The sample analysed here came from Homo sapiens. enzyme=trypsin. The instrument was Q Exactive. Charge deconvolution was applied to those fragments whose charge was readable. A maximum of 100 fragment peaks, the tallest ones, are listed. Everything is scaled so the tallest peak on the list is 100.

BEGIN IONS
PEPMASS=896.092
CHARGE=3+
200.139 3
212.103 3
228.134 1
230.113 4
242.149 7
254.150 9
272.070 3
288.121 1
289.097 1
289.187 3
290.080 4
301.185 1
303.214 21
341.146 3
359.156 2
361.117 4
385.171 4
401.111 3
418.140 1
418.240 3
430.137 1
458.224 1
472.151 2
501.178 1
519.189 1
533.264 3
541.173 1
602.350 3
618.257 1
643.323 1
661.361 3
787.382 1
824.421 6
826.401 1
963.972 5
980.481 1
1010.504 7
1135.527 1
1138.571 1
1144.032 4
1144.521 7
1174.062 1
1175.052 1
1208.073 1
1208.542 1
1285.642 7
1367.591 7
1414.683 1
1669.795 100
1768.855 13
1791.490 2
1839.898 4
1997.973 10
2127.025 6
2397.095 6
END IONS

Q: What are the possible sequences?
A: GTLQC[Carbamidomethyl]EASAVPSAEFQWYKDDKR
ID confidence: 99%

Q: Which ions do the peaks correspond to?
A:
mz,ion
212.10,internal ASA-H2O
230.11,internal ASA
242.15,internal LQ
254.15,b3-H2O+
272.07,internal C[Carbamidomethyl]E-H2O
288.12,internal EAS
289.10,internal QC[Carbamidomethyl]
290.08,internal C[Carbamidomethyl]E
303.21,y2+
359.16,internal KDD
361.12,internal C[Carbamidomethyl]EA
385.17,internal PSAE
418.14,internal QC[Carbamidomethyl]E
418.24,y3+
533.26,y4+
643.32,y9++
661.36,y5+
824.42,y6+
826.40,y13-H2O++
963.97,y16++
1010.50,y7+
1135.53,y19-NH3++
1138.57,y8+
1144.03,y19++
1208.07,y20++
1285.64,y9+
1414.68,y10+
1669.80,y13+
1768.86,y14+
1839.90,y15+
1997.97,y17+
2127.03,y18+
2397.10,y20-H2O+